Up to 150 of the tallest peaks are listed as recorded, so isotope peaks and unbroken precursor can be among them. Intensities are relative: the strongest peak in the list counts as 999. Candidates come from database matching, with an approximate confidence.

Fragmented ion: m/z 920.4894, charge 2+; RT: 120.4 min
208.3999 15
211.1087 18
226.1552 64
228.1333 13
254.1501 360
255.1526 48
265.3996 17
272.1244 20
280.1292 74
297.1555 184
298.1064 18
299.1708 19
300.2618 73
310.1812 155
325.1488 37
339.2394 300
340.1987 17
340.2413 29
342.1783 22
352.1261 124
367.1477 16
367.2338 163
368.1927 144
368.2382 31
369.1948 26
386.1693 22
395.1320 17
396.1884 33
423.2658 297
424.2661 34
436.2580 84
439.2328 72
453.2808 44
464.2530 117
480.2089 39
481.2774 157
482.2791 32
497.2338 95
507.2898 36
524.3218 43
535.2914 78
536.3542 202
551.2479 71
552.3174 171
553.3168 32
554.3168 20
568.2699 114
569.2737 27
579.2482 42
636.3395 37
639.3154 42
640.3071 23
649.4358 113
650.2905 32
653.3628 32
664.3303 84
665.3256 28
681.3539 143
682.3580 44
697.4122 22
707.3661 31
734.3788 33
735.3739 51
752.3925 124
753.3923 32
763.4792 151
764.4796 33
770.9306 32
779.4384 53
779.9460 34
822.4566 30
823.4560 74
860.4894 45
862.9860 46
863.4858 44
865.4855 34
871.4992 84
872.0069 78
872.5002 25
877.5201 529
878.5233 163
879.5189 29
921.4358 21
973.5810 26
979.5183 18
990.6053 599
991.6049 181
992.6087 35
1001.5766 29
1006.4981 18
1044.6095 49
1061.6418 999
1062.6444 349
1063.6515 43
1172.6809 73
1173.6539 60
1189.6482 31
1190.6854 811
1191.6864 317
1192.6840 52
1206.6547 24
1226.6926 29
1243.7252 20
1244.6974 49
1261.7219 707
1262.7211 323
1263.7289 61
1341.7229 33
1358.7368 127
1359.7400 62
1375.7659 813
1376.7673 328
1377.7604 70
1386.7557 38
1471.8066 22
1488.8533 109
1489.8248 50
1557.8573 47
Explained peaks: y2 (310.1812) | y3 (423.2658) | y4 (536.3542) | y5 (649.4358) | y6 (763.4792) | y7 (877.5201) | y8 (990.6053) | y9 (1061.6418) | y10 (1190.6854) | y11 (1261.7219) | y12 (1375.7659) | y13 (1488.8533) | b3 (352.1261) | b5 (579.2482) | b6 (650.2905) | y7-NH3 (860.4894) | y8-NH3 (973.5810) | y9-NH3 (1044.6095) | y10-H2O (1172.6809) | y10-NH3 (1173.6539) | y11-NH3 (1244.6974) | y12-NH3 (1358.7368) | y13-NH3 (1471.8066) | y14-H3PO4 (1557.8573) | y14-H3PO4^2+ (779.4384) | b3-H3PO4 (254.1501) | b4-H3PO4 (367.2338) | b5-H3PO4 (481.2774) | b6-H3PO4 (552.3174) | b7-H3PO4 (681.3539) | b8-H3PO4 (752.3925) | b9-H3PO4 (865.4855) | b10-H3PO4 (979.5183) | b12-H3PO4 (1206.6547) | p-H3PO4^2+ (871.4992) | int(LN) (228.1333) | int(AEA) (272.1244) | int(LNA) (299.1708) | int(LNN) (342.1783) | int(NAEA) (386.1693) | int(S(+79.97)LN) (395.1320) | b3-H3PO4 iso1 (255.1526) | b4-H3PO4 iso1 (368.2382) | y3 iso1 (424.2661) | b5-H3PO4 iso1 (482.2791) | b6-H3PO4 iso1 (553.3168) | b6-H3PO4 iso2 (554.3168) | b7-H3PO4 iso1 (682.3580) | b8-H3PO4 iso1 (753.3923) | y6 iso1 (764.4796) | y14-H3PO4^2+ iso1 (779.9460) | p-H3PO4^2+ iso1 (872.0069) | y7 iso1 (878.5233) | y7 iso2 (879.5189) | y8 iso1 (991.6049) | y8 iso2 (992.6087) | y9 iso1 (1062.6444) | y9 iso2 (1063.6515) | y10 iso1 (1191.6864) | y10 iso2 (1192.6840) | y11 iso1 (1262.7211) | y11 iso2 (1263.7289) | y12-NH3 iso1 (1359.7400) | y12 iso1 (1376.7673) | y12 iso2 (1377.7604)
Proposed peptides:
- LAS(+79.97)LNAEALNNLLLER(+6.02) [confident, 99%]
Formula: C70[13C]6H133N22O28P | Share of listed intensity explained: 78% | Bonds covered: 12 of 15 | Species: Homo sapiens

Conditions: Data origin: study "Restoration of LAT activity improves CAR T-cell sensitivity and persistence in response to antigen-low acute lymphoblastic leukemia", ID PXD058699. Biological source: Homo sapiens. Sample details: strain: Jurkat (CD22BBz CAR clone) co-incubated with NALM6; material: cells; time: 15 min co-incubation; extract: phosphopeptides (TiO2 and Fe-NTA enrichment); fraction: high pH fraction 5. Enzyme: trypsin. Instrument: Q Exactive HF-X (fragmentation by HCD).